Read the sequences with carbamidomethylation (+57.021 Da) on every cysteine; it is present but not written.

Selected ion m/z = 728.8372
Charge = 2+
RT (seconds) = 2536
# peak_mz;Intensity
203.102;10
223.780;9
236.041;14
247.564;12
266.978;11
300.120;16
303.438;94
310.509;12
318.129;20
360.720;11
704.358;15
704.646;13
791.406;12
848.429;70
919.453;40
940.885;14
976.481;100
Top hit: TTDYGAGSTAAGAGTR
Match confidence: good, 90%
Error: +0.6 ppm; Share of listed intensity explained: 60%; Bonds covered: 7 of 15; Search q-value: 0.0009; From protein: Uncharacterized protein, isoform A (Dvir\GJ14769, B4MEJ1); Precursor neutral mass: 1455.660 Da; Stretches of unproven order: T9-R16
Interpreted peaks: 203.102 is b2, 300.120 is b3-H2O, 318.129 is b3, 704.358 is y8, 791.406 is y9, 848.429 is y10, 919.453 is y11, 976.481 is y12

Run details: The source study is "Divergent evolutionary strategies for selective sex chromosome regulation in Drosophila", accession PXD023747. This one is from Drosophila virilis. Experimental condition: treatment: FLAG-only control pull-down; extract: anti-FLAG affinity purification, on-bead tryptic digest. Peptides were produced with trypsin as the protease. Note that the data were acquired on Q Exactive HF with HCD fragmentation.